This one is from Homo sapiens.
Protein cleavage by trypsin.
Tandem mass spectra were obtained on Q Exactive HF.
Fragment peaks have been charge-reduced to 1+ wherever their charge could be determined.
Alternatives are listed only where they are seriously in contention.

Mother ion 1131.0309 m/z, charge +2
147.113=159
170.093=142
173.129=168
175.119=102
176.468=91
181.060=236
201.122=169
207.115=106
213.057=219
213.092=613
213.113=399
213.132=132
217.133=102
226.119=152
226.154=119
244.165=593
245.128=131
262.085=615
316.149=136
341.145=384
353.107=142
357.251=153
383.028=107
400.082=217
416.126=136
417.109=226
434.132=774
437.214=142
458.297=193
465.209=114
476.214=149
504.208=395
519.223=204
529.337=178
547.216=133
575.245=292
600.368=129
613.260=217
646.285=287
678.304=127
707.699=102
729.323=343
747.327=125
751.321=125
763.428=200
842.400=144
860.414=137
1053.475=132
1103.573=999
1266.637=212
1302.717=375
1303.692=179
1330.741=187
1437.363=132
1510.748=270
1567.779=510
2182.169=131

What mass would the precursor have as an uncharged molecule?
Neutral mass: 2260.047 Da; formula: (m/z − 1.00728) × 2.

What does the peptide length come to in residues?
Peptide length = 20 residues.

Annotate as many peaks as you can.
y1 = 147.113; int(PF-CO) = 217.133; int(PQ) = 226.119; y2-H2O = 226.154; y2 = 244.165; int(PF) = 245.128; b2 = 262.085; int(PQD) = 341.145; y3 = 357.251; b4-H2O = 416.126; b4-NH3 = 417.109; b4 = 434.132; y4 = 458.297; int(YPQD) = 504.208; a5 = 519.223; y5 = 529.337; b5 = 547.216; int(PQDYA) = 575.245; y6 = 600.368; int(PQDYAA) = 646.285; b7 = 751.321; y7 = 763.428; y10 = 1103.573; y11 = 1266.637; y13 = 1510.748; y14 = 1567.779

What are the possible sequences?
NM[Oxidation]GDLFGPFYPQDYAATLPK (99%)